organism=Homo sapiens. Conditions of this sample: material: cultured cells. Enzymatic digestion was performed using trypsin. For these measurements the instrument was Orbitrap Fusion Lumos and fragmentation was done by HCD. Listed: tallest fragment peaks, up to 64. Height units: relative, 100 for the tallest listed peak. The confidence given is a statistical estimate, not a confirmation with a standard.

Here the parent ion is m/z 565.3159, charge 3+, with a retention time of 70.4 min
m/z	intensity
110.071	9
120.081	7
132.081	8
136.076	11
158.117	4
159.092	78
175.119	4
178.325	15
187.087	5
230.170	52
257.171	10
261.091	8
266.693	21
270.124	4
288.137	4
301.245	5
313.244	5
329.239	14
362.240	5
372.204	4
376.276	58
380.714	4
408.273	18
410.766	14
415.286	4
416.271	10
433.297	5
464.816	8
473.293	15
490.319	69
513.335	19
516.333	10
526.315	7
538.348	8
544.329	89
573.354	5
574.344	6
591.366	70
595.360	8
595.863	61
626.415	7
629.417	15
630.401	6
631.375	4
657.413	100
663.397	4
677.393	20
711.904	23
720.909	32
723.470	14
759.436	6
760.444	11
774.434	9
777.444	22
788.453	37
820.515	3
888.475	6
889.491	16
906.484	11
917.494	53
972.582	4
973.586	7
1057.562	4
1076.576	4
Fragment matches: 376.276 y1; 490.319 y2; 591.366 y3; 777.444 y4; 906.484 y5; 329.239 b1; 416.271 b2; 544.329 b3; 657.413 b4; 788.453 b5; 917.494 b6; 473.293 y2-NH3; 573.354 y3-H2O; 574.344 y3-NH3; 759.436 y4-H2O; 380.714 y4-NH3++; 888.475 y5-H2O; 526.315 b3-H2O; 301.245 a1; 516.333 a3; 629.417 a4; 261.091 int(ME); 270.124 int(WT-H2O); 288.137 int(WT); 159.092 imm(W); 230.170 intact tag
Possible identities: {"(+229.16)-VSQLMEWTNK(+229.16)": 0.99}
Mods: a TMT 6/10/11-plex tag on the N-terminus and a TMT 6/10/11-plex tag on K10 | Molecular formula: C70[13C]8H126N16[15N]2O21S | Precursor error: -0.9 ppm | Matched intensity: 64% | Bond coverage: 9 of 9 | Source protein: Dolichyl-diphosphooligosaccharide--protein glycosyltransferase subunit MAGT1 (MAGT1, Q9H0U3) | Species: Homo sapiens | Neutral mass: 1692.926 Da | Residues the ladder does not order: none